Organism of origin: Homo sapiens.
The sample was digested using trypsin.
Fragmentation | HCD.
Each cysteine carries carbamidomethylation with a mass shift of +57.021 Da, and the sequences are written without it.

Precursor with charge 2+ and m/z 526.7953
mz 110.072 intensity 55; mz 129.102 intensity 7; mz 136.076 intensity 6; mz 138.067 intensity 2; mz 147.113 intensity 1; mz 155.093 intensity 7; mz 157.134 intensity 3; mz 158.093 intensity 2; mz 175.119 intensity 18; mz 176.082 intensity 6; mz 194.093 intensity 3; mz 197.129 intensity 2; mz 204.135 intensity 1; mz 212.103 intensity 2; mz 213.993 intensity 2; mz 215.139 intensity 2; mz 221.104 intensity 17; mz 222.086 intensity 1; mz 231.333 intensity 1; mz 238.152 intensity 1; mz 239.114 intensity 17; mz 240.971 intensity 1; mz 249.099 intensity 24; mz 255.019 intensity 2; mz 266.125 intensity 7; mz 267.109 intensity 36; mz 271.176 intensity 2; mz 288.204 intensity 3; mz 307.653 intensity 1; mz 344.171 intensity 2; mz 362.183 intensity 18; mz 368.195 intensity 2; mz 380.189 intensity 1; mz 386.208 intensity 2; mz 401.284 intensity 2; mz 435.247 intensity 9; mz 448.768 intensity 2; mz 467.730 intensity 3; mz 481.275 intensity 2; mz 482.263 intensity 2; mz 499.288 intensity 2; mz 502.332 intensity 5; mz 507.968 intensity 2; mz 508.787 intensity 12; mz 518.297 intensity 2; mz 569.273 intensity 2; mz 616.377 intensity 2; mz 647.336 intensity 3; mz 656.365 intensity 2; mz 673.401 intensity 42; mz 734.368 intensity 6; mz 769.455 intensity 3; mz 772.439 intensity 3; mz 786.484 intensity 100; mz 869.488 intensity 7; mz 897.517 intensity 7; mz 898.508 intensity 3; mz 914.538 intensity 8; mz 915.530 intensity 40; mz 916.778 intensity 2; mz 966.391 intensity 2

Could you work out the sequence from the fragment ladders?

The neutral mass of the precursor (m/z 526.7953, 2+) is 1051.576 Da.

y-ion series, C-terminus onward, starting at 19.018 (water plus a proton):
y1 175.119: +156.101 = R
y2 288.204: +113.085 = L/I
y3 401.284: +113.080 = L/I
y4 502.332: +101.048 = T
y5 616.377: +114.045 = N
y6 673.401: +57.024 = G
y7 786.484: +113.083 = L/I
y8 915.530: +129.046 = tentatively E
Beyond the last y ion, up to the whole peptide (MH+): 137.05 = H

The b ladder begins at 1.007 (a proton) and is read from the N-terminus:
b2 267.109: +266.102 = a mass that would fit E + H
b3 380.189: +113.080 = L/I

These singly charged ions give only part of the sequence: H{129.046}LGNTLLR. I and L are not distinguished.

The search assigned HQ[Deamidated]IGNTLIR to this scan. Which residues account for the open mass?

129.046: Q[Deamidated], 129.043 by calculation
Its calculated mass is 1051.577 Da, and the precursor gives 1051.576.

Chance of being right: 0.99
Labelled peaks: 110.072 -> immonium H | 158.093 -> y1-NH3 | 175.119 -> y1 | 197.129 -> int(TL-H2O) | 215.139 -> int(TL) | 239.114 -> a2 | 249.099 -> b2-H2O | 267.109 -> b2 | 271.176 -> y2-NH3 | 288.204 -> y2 | 362.183 -> b3-H2O | 380.189 -> b3 | 401.284 -> y3 | 502.332 -> y4 | 616.377 -> y5 | 656.365 -> y6-NH3 | 673.401 -> y6 | 769.455 -> y7-NH3 | 786.484 -> y7 | 897.517 -> y8-H2O | 898.508 -> y8-NH3 | 915.530 -> y8